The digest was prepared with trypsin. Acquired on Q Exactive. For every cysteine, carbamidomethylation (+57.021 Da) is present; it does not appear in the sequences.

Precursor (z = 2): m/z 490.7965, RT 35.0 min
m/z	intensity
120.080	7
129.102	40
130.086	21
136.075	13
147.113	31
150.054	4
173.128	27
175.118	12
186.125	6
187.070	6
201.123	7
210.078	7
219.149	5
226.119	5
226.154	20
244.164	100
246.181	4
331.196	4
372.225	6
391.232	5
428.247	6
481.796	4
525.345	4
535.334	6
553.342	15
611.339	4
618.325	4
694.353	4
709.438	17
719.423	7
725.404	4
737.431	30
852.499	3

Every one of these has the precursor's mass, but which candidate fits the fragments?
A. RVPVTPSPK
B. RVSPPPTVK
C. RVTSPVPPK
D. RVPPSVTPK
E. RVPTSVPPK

A, which is RVPVTPSPK. How many b and y ions match? 6 for A, 2 for B, 3 for C, 3 for D and 3 for E.

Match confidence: high
What each peak is:
147.113	y1
244.164	y2
331.196	y3
428.247	y4
553.342	b5
737.431	b7
129.102	y1-H2O
130.086	y1-NH3
226.154	y2-H2O
611.339	y6-NH3
535.334	b5-H2O
719.423	b7-H2O
525.345	a5
481.796	parent-H2O 2+
173.128	int. VT-CO
201.123	int. VT